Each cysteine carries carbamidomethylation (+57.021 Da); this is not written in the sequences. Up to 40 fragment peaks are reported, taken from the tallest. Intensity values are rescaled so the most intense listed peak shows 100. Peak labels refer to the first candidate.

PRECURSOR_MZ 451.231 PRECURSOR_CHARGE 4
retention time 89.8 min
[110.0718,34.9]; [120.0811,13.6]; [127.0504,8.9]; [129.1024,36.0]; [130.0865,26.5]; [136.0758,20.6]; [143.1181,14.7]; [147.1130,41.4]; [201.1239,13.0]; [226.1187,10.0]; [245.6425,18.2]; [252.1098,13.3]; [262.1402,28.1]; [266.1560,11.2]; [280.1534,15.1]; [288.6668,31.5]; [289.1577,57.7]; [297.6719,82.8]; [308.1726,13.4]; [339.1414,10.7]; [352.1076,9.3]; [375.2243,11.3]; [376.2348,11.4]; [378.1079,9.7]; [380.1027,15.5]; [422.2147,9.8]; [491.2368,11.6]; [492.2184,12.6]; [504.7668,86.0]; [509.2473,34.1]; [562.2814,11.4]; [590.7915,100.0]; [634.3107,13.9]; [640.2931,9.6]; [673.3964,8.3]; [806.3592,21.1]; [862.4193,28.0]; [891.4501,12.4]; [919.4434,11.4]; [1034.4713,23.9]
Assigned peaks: 110.0718 Imm-H, 129.1024 y1-H2O, 130.0865 y1-NH3, 136.0758 Imm-Y, 143.1181 a2, 147.1130 y1, 201.1239 internal SI, 252.1098 internal HN, 262.1402 y2, 308.1726 b3, 339.1414 internal HNS, 375.2243 y3, 422.2147 b4, 491.2368 b5-H2O, 492.2184 b5-NH3, 504.7668 y7++, 509.2473 b5, 562.2814 y8++, 590.7915 y9++, 634.3107 internal YRWQ
Best candidate: GIHNSIGDYRWQLDK
Posterior probability: 99%
Intensity explained: 57% | From protein: Desmoplakin (DSP, P15924)

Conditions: Origin (species): Homo sapiens. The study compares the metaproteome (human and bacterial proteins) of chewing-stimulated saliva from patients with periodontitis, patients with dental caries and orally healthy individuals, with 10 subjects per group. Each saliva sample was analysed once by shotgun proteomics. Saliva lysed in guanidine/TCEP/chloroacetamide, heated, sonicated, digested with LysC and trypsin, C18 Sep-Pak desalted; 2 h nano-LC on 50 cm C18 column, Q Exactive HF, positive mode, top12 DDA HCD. Sample details: material: stimulated saliva; extract: LysC and trypsin digest; method: nano-LC C18 reversed phase, Q Exactive HF, top12 DDA HCD. The proteins were cleaved with trypsin. Spectra were acquired by HCD fragmentation.